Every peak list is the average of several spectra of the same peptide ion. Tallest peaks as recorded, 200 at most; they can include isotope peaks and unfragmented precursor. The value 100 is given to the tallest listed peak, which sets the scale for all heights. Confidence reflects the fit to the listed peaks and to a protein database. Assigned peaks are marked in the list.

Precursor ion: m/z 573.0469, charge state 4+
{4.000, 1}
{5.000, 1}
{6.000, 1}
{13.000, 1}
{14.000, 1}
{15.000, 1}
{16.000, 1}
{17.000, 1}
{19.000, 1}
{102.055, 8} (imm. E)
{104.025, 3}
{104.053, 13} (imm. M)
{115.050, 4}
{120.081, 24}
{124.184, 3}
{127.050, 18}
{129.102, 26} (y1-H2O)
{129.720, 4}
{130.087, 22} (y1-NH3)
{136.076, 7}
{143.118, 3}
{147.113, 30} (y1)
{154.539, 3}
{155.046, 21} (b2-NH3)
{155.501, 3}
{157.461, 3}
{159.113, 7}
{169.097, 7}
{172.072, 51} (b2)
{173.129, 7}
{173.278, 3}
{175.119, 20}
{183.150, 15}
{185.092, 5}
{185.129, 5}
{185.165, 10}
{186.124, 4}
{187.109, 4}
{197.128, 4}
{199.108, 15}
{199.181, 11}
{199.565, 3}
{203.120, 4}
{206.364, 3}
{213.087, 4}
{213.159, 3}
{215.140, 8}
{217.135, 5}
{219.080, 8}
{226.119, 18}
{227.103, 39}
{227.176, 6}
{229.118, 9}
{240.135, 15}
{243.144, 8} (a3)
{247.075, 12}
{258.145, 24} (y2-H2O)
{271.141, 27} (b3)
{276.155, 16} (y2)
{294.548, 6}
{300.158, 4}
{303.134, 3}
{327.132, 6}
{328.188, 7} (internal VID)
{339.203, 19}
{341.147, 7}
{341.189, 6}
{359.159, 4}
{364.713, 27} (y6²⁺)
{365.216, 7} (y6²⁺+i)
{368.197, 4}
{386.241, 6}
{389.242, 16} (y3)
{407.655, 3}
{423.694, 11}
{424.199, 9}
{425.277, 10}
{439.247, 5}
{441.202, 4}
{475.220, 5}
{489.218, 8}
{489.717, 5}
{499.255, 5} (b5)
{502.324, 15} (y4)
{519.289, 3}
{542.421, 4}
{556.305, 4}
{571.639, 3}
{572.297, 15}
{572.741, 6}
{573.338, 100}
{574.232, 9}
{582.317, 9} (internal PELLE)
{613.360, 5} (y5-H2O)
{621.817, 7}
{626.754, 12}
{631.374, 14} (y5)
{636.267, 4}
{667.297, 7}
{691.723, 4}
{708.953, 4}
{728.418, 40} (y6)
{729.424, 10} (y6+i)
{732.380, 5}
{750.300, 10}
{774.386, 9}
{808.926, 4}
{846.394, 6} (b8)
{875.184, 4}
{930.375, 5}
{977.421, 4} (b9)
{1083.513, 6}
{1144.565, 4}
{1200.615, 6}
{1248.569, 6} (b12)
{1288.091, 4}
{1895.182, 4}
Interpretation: GNVIDPLDMVDGISLPELLEK with a sodium ion in place of a proton (+21.982 Da) (unlocalised), probability 0.99
Protein match: Valine--tRNA ligase (valS, P07118)
Position in protein: 560-580
Organism: Escherichia coli

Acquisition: Sample from Escherichia coli. The data were collected using HCD fragmentation.